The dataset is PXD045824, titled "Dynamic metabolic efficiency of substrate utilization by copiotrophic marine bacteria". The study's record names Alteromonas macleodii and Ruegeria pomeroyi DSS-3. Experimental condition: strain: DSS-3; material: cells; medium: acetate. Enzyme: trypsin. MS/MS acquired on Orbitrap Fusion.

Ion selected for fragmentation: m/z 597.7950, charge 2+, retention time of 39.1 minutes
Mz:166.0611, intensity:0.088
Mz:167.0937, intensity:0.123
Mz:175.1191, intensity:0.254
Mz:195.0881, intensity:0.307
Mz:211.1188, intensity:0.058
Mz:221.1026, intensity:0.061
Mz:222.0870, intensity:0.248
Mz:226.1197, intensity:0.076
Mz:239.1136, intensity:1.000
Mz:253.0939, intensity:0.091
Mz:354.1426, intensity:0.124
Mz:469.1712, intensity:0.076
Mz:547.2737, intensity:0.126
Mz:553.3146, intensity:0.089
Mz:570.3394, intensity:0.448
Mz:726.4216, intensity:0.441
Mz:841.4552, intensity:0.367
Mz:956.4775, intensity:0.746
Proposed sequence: THDN(+0.98)GVPIANR - 0.99
Elemental formula: C49H79N17O18 | Monoisotopic mass: 1193.5789 Da | Precursor error: -2.9 ppm | Intensity explained: 82% | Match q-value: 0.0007 | Source protein: Glutathione hydrolase proenzyme (ggt, Q5LVR7) | Species: Ruegeria pomeroyi | Precursor neutral mass: 1193.575 Da
Peak labels: 175.1191 = y1, 211.1188 = a2, 221.1026 = b2-H2O, 239.1136 = b2, 253.0939 = internal HD, 354.1426 = b3, 469.1712 = b4, 547.2737 = y10(2+), 553.3146 = y5-NH3, 570.3394 = y5, 726.4216 = y7, 841.4552 = y8, 956.4775 = y9